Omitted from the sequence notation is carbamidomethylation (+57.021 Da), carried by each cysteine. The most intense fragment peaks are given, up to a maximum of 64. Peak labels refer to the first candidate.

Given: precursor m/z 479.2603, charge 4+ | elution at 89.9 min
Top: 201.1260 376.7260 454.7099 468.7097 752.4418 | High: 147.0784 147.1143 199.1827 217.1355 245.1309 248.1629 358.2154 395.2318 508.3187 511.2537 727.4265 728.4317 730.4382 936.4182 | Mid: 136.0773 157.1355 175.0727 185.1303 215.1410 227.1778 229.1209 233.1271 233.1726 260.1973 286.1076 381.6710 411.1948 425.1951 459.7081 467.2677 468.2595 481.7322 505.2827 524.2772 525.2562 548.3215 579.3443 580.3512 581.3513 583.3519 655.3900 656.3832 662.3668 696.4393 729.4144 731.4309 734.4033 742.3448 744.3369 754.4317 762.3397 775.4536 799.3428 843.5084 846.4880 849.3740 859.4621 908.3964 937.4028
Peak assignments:
147.0784: a2
147.1143: y1
175.0727: b2
248.1629: y2
286.1076: b3-18
358.2154: int(IPF)
376.7260: y6^2
395.2318: y3
459.7081: b9-18^2
468.7097: b9^2
505.2827: int(PFIF)
508.3187: y4
525.2562: b10^2
655.3900: y5
752.4418: y6
799.3428: b8
936.4182: b9
Putative peptide: SSEAMHVGHLIPFIFTK (0.99)
Explained intensity: 39% | Taxon: Homo sapiens | Specificity: one end was not made by the enzyme | Order taken from the database: E3-G8

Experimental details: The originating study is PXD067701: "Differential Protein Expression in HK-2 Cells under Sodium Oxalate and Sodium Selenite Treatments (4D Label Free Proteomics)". Taxonomy: Homo sapiens. The sample: strain: HK-2; material: cells. Proteins were proteolysed with trypsin. MS instrument: Q Exactive | fragmentation: HCD.